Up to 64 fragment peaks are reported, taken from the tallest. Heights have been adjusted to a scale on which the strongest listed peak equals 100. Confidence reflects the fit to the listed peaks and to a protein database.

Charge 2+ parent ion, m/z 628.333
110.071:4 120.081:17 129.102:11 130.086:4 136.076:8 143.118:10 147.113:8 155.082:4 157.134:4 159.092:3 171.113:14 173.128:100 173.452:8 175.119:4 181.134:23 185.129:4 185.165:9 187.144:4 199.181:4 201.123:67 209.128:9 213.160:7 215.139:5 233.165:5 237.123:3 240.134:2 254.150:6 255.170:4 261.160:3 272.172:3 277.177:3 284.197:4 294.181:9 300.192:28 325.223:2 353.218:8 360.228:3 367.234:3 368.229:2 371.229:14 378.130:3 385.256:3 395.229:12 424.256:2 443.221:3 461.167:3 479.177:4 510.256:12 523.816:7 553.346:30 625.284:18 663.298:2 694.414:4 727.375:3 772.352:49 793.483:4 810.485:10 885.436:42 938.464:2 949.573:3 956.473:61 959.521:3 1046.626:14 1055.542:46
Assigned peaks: 147.113 = y1, 294.181 = y2, 395.229 = y3, 510.256 = y4, 625.284 = y5, 772.352 = y6, 885.436 = y7, 443.221 = y7(2+), 956.473 = y8, 1055.542 = y9, 201.123 = b2, 300.192 = b3, 371.229 = b4, 129.102 = y1-H2O, 130.086 = y1-NH3, 938.464 = y8-H2O, 353.218 = b4-H2O, 173.128 = a2, 143.118 = int(VA-CO), 157.134 = int(AL-CO), 171.113 = int(VA), 185.129 = int(AL), 233.165 = int(LF-CO), 261.160 = int(LF), 284.197 = int(IVA), 378.130 = int(FDD), 479.177 = int(FDDT), 120.081 = immonium F
Best candidate: SIVALFDDTFK (prob. 99%)
Modified residues: none; Chemical formula: C59H90N12O18; Calculated mass: 1254.6496 Da; From protein: NACHT domain-containing protein (SMUL_1314, A0AA86AKQ2); Protein positions: 102-112; Measured neutral mass: 1254.651 Da
Likely also present: VIFIATANEIGSIPAPLR [z=3] - 175.119 = y1, 213.160 = b2, 360.228 = b3, 385.256 = y3, 553.346 = y5, 810.485 = y8, 959.521 = b9

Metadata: The study covers Sulfurospirillum multivorans and Sulfurospirillum cavolei NBRC 109482. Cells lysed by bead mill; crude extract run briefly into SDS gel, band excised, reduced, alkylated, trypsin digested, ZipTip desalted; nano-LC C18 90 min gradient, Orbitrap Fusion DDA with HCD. Conditions of this sample: material: cells; extract: crude extract, short SDS gel cleanup. Digest: trypsin. Peptides were fragmented with HCD and the spectra were recorded on Orbitrap Fusion.